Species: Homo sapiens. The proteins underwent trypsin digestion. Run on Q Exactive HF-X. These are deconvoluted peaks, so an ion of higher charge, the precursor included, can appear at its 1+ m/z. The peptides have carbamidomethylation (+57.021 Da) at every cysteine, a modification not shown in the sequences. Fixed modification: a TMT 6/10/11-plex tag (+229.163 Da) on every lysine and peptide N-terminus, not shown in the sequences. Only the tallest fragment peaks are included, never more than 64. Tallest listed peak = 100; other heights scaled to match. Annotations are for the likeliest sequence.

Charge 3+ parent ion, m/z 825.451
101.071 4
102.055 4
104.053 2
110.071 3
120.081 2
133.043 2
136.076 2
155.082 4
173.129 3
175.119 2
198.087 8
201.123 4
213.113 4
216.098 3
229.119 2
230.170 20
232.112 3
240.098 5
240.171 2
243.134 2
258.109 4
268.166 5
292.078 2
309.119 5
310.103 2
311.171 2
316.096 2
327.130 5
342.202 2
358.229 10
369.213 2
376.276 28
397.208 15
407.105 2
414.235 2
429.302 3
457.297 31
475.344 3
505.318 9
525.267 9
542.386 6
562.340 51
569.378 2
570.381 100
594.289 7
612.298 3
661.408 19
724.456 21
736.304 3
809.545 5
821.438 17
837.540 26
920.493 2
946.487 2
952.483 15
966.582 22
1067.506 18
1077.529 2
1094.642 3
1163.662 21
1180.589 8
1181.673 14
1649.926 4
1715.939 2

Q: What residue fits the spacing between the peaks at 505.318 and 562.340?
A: Gap of 57.022 observed, consistent with residue mass 57.021 for glycine (G).

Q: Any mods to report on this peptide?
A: No.

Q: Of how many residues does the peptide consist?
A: 18 residues.

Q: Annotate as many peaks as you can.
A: y(1) +K (376.28), y(2) +E (505.32), y(3) +G (562.34), y(4) +V (661.41), y(5) +C (821.44), y(6) +M (952.48), y(7) +D (1067.51), y(8) +L (1180.59), b(1) +Q (358.23), b(2) +V (457.30), b(3) +I (570.38), b(5) +PG (724.46), b(6) +L (837.54), b(7) +E (966.58), b(8) +Q (1094.64), b(9) +S (1181.67), b(9)-H2O (1163.66), a(2) (429.30), a(3) (542.39), a(6) (809.55), int PG (155.08), int SL-CO (173.13), int QS-H2O (198.09), int SL (201.12), int QS (216.10), int LD (229.12), int EQ-H2O (240.10), int LE (243.13), int EQ (258.11), int IPG (268.17), int MC (292.08), int LLD (342.20), int PGLE (397.21), int DMC (407.11), int PGLEQ (525.27), int PGLEQS (612.30), imm(Q) (101.07), imm(E) (102.06), imm(M) (104.05), imm(C(cam)) (133.04), tag ion (230.17)

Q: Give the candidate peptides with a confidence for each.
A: QVIPGLEQSLLDMCVGEK
Confidence in the match: 99%

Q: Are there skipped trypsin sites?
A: There are none.

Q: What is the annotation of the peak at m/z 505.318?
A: m/z 505.318 is identified as y(2), representing the last 2 residues (EK), charge 1+.

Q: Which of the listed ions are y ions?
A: y1, y2, y3, y4, y5, y6, y7 and y8.